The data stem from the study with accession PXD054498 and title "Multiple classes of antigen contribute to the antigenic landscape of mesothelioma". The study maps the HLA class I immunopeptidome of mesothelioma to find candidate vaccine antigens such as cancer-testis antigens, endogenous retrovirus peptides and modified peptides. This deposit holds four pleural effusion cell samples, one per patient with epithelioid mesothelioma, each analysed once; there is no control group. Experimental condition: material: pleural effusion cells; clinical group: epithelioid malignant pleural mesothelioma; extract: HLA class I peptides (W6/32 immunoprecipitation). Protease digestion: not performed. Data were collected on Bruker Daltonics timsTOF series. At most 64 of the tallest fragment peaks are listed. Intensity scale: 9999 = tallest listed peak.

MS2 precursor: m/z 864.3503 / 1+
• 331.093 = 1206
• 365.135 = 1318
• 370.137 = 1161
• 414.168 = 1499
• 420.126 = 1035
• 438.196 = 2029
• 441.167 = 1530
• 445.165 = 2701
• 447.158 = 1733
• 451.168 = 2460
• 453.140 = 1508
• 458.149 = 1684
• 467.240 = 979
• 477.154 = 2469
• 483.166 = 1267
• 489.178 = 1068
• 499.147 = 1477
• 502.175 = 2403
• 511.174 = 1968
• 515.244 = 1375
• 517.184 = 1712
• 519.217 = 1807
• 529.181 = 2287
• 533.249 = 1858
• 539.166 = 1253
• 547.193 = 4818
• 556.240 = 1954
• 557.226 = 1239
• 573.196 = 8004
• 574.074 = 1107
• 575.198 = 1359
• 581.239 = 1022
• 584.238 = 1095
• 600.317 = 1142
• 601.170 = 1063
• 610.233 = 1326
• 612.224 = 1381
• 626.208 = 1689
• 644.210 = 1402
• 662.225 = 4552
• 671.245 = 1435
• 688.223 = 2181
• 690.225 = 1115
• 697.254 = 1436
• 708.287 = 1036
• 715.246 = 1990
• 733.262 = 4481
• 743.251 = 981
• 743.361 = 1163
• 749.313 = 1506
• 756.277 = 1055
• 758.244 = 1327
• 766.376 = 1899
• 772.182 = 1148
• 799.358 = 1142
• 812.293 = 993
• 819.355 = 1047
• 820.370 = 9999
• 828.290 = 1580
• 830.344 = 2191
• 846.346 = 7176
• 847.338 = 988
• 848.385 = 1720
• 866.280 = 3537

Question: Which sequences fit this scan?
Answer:
1. SEDSGADAL - 0.99

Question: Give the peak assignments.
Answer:
parent-H2O: 846.346
b6: 547.193
b7: 662.225
b8: 733.262
b6-H2O: 529.181
b8-H2O: 715.246
y6: 533.249
b5-H2O: 458.149
b7-H2O: 644.210
y6-H2O: 515.244
parent-NH3: 847.338